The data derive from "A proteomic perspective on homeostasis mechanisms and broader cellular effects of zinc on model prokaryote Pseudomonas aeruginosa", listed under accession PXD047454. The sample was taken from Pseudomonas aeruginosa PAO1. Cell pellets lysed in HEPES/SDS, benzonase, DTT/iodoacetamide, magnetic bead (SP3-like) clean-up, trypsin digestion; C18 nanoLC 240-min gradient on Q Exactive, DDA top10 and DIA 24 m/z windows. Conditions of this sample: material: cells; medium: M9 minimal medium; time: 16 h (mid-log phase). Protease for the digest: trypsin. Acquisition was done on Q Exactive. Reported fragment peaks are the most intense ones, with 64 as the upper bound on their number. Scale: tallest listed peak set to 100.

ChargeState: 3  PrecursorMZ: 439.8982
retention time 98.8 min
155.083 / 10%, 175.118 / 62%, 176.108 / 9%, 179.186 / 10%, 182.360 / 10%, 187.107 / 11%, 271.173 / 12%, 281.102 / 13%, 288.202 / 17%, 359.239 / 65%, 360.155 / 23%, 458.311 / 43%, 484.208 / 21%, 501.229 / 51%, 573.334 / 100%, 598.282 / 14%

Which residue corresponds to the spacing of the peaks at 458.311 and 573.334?
Subtraction gives 115.023, which matches the residue mass of aspartate (D) (115.027).

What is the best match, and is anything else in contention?
1. KENEPFDVALR	99%

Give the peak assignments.
  175.118 y1
  271.173 y2-NH3
  288.202 y2
  359.239 y3
  360.155 internal PFD
  458.311 y4
  501.229 b4
  573.334 y5
  598.282 b5